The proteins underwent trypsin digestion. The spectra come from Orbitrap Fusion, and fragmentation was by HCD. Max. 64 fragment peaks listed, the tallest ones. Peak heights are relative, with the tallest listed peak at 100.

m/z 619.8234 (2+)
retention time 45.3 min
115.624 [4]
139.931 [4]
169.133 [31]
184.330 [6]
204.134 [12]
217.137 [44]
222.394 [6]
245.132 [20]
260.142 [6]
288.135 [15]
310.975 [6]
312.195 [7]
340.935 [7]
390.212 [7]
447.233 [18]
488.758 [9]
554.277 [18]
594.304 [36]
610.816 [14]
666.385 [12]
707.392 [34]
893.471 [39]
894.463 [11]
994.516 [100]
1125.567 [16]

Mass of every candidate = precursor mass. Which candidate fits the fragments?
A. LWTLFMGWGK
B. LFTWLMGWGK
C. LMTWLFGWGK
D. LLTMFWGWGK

The answer is C, LMTWLFGWGK. How many b and y ions match? 4 for A, 4 for B, 9 for C and 4 for D.

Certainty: 99%
Annotation: 204.134 y2 +GK, 390.212 y3 +W, 447.233 y4 +G, 594.304 y5 +F, 707.392 y6 +L, 893.471 y7 +W, 994.516 y8 +T, 1125.567 y9 +M, 245.132 b2 +LM, 488.758 y8-H2O^2, 554.277 y9-H2O^2, 217.137 a2, 610.816 precursor-H2O^2, 288.135 internal TW